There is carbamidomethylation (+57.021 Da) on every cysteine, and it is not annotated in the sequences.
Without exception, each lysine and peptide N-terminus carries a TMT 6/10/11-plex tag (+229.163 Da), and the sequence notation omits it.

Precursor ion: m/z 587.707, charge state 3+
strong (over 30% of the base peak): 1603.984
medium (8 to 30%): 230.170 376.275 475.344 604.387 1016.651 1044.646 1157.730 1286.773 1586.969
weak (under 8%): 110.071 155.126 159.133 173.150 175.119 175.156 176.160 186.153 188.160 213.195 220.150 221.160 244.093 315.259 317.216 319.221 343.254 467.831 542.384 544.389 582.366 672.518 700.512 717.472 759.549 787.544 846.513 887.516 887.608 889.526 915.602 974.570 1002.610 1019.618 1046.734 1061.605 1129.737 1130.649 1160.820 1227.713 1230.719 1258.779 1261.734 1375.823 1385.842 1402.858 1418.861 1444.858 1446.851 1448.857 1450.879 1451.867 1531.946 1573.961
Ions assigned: whole tag at 230.170 | a1+ at 315.259 | b1+ at 343.254 | y1+ at 376.275 | y2+ at 475.344 | y3+ at 604.387 | a2+ at 672.518 | b2+ at 700.512 | y4+ at 717.472 | a3+ at 759.549 | b3+ at 787.544 | y5+ at 846.513 | a4+ at 887.608 | b4+ at 915.602 | y6+ at 974.570 | a5+ at 1016.651 | b5+ at 1044.646 | y7+ at 1061.605 | a6+ at 1129.737 | b6+ at 1157.730 | a7+ at 1258.779 | b7+ at 1286.773 | b8+ at 1385.842 | y8+ at 1418.861
First choice: IKSQELEVK
Probability correct: 0.99
Theoretical neutral mass: 1760.1016 Da | Matched intensity: 51% | Species: Homo sapiens | Stretches of unproven order: none

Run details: Species of origin: Homo sapiens. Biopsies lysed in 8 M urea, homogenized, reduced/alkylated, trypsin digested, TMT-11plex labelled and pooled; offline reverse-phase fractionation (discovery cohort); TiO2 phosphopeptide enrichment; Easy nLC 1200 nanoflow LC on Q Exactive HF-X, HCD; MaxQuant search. Proteolysis: trypsin. The instrument used was Q Exactive HF-X. Peaks come from MaxQuant's processed lists, in which most multiply charged fragments are given as 1+.